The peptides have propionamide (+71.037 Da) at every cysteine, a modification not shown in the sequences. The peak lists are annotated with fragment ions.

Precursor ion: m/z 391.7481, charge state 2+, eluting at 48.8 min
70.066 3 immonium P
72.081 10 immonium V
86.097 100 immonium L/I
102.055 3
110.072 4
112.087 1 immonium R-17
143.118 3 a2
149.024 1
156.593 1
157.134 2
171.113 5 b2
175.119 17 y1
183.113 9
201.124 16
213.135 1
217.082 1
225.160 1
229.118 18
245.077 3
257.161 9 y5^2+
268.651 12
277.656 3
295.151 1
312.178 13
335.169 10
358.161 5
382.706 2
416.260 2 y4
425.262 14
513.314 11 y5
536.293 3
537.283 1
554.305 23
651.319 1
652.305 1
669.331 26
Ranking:
#1 GLVPAGIR | 95%
Elemental formula: C35H63N11O9 | Calculated monoisotopic mass: 781.4810 Da | Error: +0.8 ppm | Intensity explained: 47% | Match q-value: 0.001 | Species: Bos taurus | Stretches of unproven order: G1-L2, A5-I7

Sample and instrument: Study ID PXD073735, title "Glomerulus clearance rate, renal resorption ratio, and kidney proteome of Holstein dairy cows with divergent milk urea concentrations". The sample material stems from Bos taurus. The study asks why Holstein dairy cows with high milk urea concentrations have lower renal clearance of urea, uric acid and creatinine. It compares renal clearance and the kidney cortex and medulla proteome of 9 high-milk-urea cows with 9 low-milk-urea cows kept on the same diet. Sample conditions: strain: German Holstein; material: kidney cortex and medulla; medium: total mixed ration, 15% crude protein. Enzymatic digestion was performed using trypsin. Measured on Q Exactive HF.